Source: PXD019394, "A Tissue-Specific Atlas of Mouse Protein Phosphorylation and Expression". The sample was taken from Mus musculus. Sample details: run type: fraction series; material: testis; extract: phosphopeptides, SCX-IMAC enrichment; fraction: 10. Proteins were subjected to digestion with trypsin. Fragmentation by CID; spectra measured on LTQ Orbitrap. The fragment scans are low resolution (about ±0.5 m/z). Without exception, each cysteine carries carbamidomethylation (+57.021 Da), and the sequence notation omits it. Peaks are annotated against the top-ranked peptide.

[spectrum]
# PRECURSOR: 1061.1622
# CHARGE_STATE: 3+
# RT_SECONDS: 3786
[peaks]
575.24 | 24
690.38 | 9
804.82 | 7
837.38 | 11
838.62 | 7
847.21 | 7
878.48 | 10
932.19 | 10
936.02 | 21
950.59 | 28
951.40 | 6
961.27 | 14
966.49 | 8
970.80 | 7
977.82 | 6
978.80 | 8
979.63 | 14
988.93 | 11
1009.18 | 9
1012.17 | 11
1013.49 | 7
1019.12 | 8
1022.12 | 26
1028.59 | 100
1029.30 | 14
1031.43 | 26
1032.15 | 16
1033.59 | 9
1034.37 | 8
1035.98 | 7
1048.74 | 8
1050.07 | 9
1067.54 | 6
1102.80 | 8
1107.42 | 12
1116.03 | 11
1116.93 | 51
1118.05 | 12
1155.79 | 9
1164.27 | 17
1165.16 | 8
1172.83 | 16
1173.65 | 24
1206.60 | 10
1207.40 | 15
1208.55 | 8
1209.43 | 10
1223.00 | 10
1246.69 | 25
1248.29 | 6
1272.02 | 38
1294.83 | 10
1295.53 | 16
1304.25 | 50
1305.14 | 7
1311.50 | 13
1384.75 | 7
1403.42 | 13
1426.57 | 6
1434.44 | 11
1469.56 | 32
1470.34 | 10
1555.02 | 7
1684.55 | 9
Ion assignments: y5 at 575.24; y6 at 690.38; b14-H2O++ at 804.82; y7 at 837.38; b15++ at 878.48; b16++ at 936.02; b17++ at 1009.18; y17++ at 1013.49; p-H3PO4+++ at 1028.59; y9-H2O or a9 at 1031.43; b19-H3PO4++ at 1067.54; b19-H2O++ at 1107.42; b19++ at 1116.93; b20++ at 1172.83; b21++ at 1246.69; y21++ at 1272.02; b22++ at 1304.25; y11 at 1311.50; y12 at 1426.57; b24++ at 1434.44; b25++ at 1469.56; y14 at 1684.55
First choice: SVDHSIPRS[Phospho]PVELEEDFDVIFDPYAPK
Conf.: 0.90
Modified residues: phosphorylation on S9
Molecular formula: C141H210N33O49P
Theoretical neutral mass: 3180.4693 Da
Error: -1.4 ppm
Matched intensity: 51%
Cleavages seen: 12 of 26
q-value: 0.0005
Observed mass: 3180.465 Da
Residues the ladder does not order: S1-I6, P7-P10, V11-L13, D18-V19, P23-Y24, P26-K27